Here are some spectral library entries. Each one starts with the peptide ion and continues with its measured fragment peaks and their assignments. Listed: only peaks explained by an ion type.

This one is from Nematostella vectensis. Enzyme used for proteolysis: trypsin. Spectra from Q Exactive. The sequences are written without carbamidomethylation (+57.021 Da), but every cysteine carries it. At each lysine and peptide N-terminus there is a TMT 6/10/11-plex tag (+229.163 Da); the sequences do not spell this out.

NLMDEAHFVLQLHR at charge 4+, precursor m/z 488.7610
<101.070, 13> = immonium Q; <102.054, 11> = immonium E; <104.052, 39> = immonium M; <110.070, 100> = immonium H; <120.079, 14> = immonium F; <158.090, 6> = y1-NH3
<175.117, 44> = y1; <181.106, 4> = int. AH-CO; <209.100, 11> = int. AH; <213.132, 5> = y3(2+); <219.146, 6> = int. FV-CO; <230.167, 7> = intact tag
<245.074, 4> = int. DE; <247.071, 3> = int. MD; <247.141, 2> = int. FV; <251.147, 2> = int. LH; <257.136, 5> = int. HF-CO; <285.131, 6> = int. HF
<312.174, 30> = y2; <316.214, 5> = a1; <338.141, 3> = int. EAH; <344.208, 47> = b1; <356.167, 4> = int. AHF; <384.198, 5> = int. HFV
<408.231, 3> = y3-NH3; <425.256, 29> = y3; <429.297, 14> = a2; <453.168, 8> = int. DEAH; <457.291, 47> = b2; <511.744, 3> = b7-H2O(2+)
<525.297, 5> = y8(2+); <536.287, 11> = y4-NH3; <553.313, 17> = y4; <585.277, 3> = b8-H2O(2+); <588.328, 6> = b3; <649.369, 4> = y5-NH3
<666.395, 15> = y5; <674.332, 2> = y11-NH3(2+); <703.356, 14> = b4; <748.433, 3> = y6-NH3; <765.463, 15> = y6; <832.399, 14> = b5
<895.500, 6> = y7-NH3; <903.433, 24> = b6; <912.529, 17> = y7; <1040.491, 51> = b7; <1049.582, 3> = y8; <1159.559, 6> = a8
<1187.555, 26> = b8; <1258.627, 3> = a9; <1286.622, 14> = b9
Confidence in the match: 99%

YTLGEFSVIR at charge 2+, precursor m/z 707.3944
<102.054, 7> = immonium E; <112.086, 7> = immonium R-NH3; <120.079, 36> = immonium F; <158.090, 11> = y1-NH3; <175.117, 100> = y1; <185.163, 4> = int. VI-CO
<187.069, 6> = int. GE; <213.157, 4> = int. VI; <217.094, 7> = int. FS-H2O; <230.167, 91> = intact tag; <235.105, 3> = int. FS; <271.173, 24> = y2-NH3
<288.199, 8> = y2; <365.234, 26> = a1; <370.240, 3> = y3-NH3; <387.266, 5> = y3; <393.228, 37> = b1; <466.280, 7> = a2
<474.297, 5> = y4; <476.264, 3> = b2-H2O; <494.275, 24> = b2; <579.364, 5> = a3; <607.358, 16> = b3; <621.364, 30> = y5
<664.378, 18> = b4; <698.386, 24> = precursor-H2O(2+); <750.405, 3> = y6; <765.424, 9> = a5; <793.419, 57> = b5; <807.424, 22> = y7
<912.493, 4> = a6; <920.508, 21> = y8; <940.485, 23> = b6; <999.523, 5> = a7; <1003.541, 3> = y9-H2O; <1009.506, 25> = b7-H2O
<1021.554, 43> = y9; <1027.517, 44> = b7; <1098.591, 7> = a8; <1108.573, 15> = b8-H2O; <1126.582, 15> = b8
Confidence in the match: 99%

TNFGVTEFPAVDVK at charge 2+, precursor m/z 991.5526
<120.080, 9> = immonium F; <169.097, 6> = int. PA; <230.169, 100> = intact tag; <268.164, 3> = int. PAV; <303.222, 10> = a1; <331.216, 19> = b1
<376.274, 57> = y1; <383.191, 11> = int. PAVD; <417.265, 5> = a2; <445.259, 26> = b2; <475.343, 89> = y2; <564.332, 19> = a3
<590.369, 23> = y3; <592.327, 15> = b3; <649.348, 26> = b4; <689.436, 9> = y4; <720.423, 15> = a5; <748.416, 24> = b5
<760.474, 3> = y5; <831.453, 5> = b6-H2O; <849.462, 12> = b6; <857.525, 41> = y6; <960.497, 6> = b7-H2O; <978.504, 31> = b7
<1004.594, 13> = y7; <1097.577, 7> = a8; <1125.574, 23> = b8; <1133.638, 5> = y8; <1234.685, 9> = y9; <1293.662, 4> = b10
<1390.779, 3> = y11; <1392.730, 3> = b11; <1507.753, 6> = b12
Confidence in the match: 99%